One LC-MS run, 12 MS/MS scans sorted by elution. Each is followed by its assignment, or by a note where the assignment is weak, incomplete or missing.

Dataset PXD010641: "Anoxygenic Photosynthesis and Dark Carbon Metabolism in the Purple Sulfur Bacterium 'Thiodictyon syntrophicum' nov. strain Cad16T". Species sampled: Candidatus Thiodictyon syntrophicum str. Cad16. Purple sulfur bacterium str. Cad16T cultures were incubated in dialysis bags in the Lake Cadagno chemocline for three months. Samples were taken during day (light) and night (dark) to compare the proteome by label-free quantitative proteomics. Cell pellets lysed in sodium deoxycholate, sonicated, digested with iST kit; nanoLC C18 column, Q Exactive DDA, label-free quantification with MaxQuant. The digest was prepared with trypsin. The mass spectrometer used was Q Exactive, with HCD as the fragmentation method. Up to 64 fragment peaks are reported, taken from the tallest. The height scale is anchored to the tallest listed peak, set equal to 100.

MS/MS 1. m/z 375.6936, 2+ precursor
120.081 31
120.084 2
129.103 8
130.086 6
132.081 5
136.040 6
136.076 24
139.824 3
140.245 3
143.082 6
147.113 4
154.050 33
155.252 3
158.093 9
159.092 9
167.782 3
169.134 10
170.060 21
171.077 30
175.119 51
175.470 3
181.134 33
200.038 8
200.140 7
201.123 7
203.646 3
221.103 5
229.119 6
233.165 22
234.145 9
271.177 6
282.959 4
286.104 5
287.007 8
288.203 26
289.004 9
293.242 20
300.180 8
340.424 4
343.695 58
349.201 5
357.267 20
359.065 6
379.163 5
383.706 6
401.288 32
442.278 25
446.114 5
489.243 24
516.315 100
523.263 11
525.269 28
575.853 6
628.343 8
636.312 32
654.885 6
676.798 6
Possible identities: not identified
Neutral mass: 749.373 Da

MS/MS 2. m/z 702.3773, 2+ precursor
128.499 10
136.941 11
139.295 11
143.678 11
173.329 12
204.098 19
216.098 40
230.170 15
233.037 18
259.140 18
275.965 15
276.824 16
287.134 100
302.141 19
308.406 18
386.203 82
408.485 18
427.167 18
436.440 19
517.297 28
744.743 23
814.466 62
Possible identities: not identified
Neutral mass: 1402.740 Da

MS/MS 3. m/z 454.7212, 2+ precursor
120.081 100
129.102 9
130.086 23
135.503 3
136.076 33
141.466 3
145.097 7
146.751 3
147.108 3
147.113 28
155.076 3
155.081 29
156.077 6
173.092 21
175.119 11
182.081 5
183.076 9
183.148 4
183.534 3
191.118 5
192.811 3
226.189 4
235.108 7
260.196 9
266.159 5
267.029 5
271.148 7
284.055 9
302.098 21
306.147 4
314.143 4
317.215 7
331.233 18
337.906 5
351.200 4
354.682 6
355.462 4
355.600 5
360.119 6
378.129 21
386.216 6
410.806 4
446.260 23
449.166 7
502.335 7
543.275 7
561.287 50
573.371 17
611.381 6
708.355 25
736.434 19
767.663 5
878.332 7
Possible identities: {"EAFDDAIK": "very high, 98%"}
Precursor error: -1.0 ppm
Matched intensity: 59%
Cleavages seen: 6 of 7
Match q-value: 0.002
Source protein: Protein HflK (THSYN_15670, A0A2K8U9L2)
Neutral mass: 907.428 Da
Residues the ladder does not order: E1-A2
Labelled peaks: 120.081 [Imm-F] | 129.102 [y1-H2O+] | 130.086 [y1-NH3+] | 147.113 [y1+] | 173.092 [a2+] | 183.076 [b2-H2O+] | 260.196 [y2+] | 302.098 [internal DDA] | 331.233 [y3+] | 354.682 [y6++] | 378.129 [internal FDD] | 446.260 [y4+] | 449.166 [internal AFDD] | 543.275 [y5-H2O+] | 561.287 [y5+] | 708.355 [y6+]

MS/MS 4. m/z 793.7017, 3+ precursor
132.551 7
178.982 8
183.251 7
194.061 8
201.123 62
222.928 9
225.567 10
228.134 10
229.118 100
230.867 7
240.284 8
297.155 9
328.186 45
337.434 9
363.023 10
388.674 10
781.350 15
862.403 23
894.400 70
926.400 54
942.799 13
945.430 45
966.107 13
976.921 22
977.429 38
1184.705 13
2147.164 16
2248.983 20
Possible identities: {"VEVVTPEENM[+15.9949]GDVM[+15.9949]GDLNSRR": "low, 60%"}
Neutral mass: 2378.083 Da
Labelled peaks: 201.123 [a2+] | 228.134 [internal LN] | 229.118 [b2+] | 328.186 [b3+] | 894.400 [y16-CH4SO++] | 926.400 [y16++] | 976.921 [y17++] | 977.429 [y17++ 13C]

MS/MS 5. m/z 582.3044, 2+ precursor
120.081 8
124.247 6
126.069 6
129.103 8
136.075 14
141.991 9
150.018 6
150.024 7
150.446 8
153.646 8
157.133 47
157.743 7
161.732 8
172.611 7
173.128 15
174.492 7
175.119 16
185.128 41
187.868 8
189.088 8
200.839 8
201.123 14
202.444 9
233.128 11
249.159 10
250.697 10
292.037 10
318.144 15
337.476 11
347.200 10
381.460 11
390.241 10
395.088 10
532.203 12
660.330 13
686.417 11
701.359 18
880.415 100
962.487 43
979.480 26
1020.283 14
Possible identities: {"ALVGYNEELR": "low, 60%"}
Neutral mass: 1162.594 Da
Labelled peaks: 136.075 [Imm-Y] | 157.133 [a2+] | 175.119 [y1+] | 185.128 [b2+] | 660.330 [y5+] | 880.415 [y7+] | 979.480 [y8+]

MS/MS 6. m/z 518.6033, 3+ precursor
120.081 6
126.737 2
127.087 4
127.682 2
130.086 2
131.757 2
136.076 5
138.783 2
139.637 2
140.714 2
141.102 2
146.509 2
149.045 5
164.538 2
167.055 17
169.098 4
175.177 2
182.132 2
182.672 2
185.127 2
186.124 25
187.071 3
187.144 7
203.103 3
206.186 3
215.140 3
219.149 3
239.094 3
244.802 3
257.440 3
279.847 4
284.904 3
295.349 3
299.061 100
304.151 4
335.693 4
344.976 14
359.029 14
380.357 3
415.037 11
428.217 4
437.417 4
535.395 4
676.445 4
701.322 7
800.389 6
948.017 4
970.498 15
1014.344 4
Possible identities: {"NVGEIAGIVTDSNHK": "low, 60%"}
Neutral mass: 1552.788 Da
Labelled peaks: 130.086 [y1-NH3+] | 186.124 [a2+] | 701.322 [y6+] | 800.389 [y7+] | 970.498 [y9+]

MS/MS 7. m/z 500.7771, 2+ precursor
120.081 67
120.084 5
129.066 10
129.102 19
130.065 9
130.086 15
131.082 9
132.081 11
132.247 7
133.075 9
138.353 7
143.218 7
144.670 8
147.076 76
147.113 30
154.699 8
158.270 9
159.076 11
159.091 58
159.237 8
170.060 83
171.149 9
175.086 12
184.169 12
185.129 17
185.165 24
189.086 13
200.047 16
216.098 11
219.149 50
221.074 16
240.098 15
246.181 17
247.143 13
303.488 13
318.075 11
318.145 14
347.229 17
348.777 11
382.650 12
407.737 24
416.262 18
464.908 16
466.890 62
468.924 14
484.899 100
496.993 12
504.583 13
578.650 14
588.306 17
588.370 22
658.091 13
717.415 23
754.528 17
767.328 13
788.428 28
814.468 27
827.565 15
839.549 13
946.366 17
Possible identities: {"WPEATGIVK": "high, 90%"}
Precursor error: +0.7 ppm
Matched intensity: 19%
Cleavages seen: 5 of 8
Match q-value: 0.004
Source protein: Dissimilatory-type sulfite reductase subunit beta (THSYN_22540, A0A2K8UED0)
Neutral mass: 999.540 Da
Residues the ladder does not order: A4-I7
Labelled peaks: 129.102 [y1-H2O+] | 130.086 [y1-NH3+] | 147.113 [y1+] | 159.091 [Imm-W] | 246.181 [y2+] | 407.737 [y8++] | 588.370 [y6+] | 717.415 [y7+] | 814.468 [y8+]

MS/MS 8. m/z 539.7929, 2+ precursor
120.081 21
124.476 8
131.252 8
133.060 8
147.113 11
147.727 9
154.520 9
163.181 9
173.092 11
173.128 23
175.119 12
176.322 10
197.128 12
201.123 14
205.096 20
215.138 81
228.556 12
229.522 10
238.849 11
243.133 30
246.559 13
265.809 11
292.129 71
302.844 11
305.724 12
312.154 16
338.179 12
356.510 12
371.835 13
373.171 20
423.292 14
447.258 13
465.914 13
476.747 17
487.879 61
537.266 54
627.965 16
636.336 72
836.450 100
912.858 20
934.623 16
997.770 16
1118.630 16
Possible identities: {"LESIVFQDK": "moderate, 75%"}
Neutral mass: 1077.571 Da
Labelled peaks: 120.081 [Imm-F] | 147.113 [y1+] | 173.128 [internal SI-CO] | 201.123 [internal SI] | 215.138 [a2+] | 243.133 [b2+] | 312.154 [b3-H2O+] | 373.171 [y3-NH3+] | 447.258 [internal SIVF] | 537.266 [y4+] | 636.336 [y5+] | 836.450 [y7+]

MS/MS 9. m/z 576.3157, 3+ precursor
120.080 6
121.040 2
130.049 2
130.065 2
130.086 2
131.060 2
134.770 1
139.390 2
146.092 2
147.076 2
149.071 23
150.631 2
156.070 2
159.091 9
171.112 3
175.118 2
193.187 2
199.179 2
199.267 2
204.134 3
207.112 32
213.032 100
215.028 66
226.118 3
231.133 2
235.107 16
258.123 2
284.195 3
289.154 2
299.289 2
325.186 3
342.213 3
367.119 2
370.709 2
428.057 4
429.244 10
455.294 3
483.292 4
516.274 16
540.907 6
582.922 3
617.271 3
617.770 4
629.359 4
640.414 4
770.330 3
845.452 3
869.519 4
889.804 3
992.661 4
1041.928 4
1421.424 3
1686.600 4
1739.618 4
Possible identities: {"AGAGLIISEASQISPQGK": "high, 90%"}
Precursor error: -0.5 ppm
Matched intensity: 10%
Cleavages seen: 5 of 17
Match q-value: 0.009
Source protein: Alkene reductase (THSYN_16485, A0A2K8U9W8)
Neutral mass: 1725.925 Da
Residues the ladder does not order: A1-I6, I7-Q12, P15-Q16, G17-K18
Labelled peaks: 130.086 [y1-NH3+] | 204.134 [y2+] | 429.244 [y4+] | 455.294 [a6+] | 483.292 [b6+] | 516.274 [y5+] | 629.359 [y6+]

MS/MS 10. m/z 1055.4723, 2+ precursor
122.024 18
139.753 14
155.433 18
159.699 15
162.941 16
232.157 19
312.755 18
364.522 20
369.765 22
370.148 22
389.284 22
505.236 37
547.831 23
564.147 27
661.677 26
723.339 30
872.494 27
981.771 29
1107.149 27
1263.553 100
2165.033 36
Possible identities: {"IVGEGFDEPEGAADAFAGSDR": "low, 60%"}
Neutral mass: 2108.930 Da
Labelled peaks: 505.236 [y5+] | 723.339 [y7+] | 1263.553 [y13+]

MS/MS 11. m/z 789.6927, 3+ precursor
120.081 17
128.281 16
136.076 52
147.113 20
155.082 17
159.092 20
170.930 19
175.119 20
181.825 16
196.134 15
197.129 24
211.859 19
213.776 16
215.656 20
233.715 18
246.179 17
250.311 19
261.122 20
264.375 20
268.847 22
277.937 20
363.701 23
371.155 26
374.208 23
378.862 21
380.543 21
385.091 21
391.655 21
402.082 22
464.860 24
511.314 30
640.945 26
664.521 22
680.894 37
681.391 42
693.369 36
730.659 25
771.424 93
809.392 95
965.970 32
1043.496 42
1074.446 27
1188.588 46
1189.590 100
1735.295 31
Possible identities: unidentified
Neutral mass: 2366.056 Da

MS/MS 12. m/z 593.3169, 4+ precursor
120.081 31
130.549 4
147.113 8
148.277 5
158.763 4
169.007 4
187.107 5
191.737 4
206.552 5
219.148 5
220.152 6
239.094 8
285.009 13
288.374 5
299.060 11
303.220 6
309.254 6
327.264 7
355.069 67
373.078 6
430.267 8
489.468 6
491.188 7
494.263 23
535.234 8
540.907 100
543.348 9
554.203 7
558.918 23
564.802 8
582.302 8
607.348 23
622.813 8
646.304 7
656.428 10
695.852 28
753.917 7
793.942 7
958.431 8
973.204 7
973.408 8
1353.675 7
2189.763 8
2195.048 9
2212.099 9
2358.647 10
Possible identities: {"FREPDKLEIDFPYLLSM[+15.9949]IK": "high, 90%"}
Precursor error: +1.8 ppm
Matched intensity: 24%
Cleavages seen: 5 of 18
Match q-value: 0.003
Source protein: Phosphoribulokinase (THSYN_17395, A0A2K8UAD2)
Neutral mass: 2369.238 Da
Residues the ladder does not order: F1-I9, D10-F11, P12-L14, S16-I18
Labelled peaks: 120.081 [Imm-F] | 147.113 [y1+] | 430.267 [y4-CH4SO+] | 494.263 [y4+] | 543.348 [y5-CH4SO+] | 564.802 [b9++] | 607.348 [y5+] | 695.852 [b11++]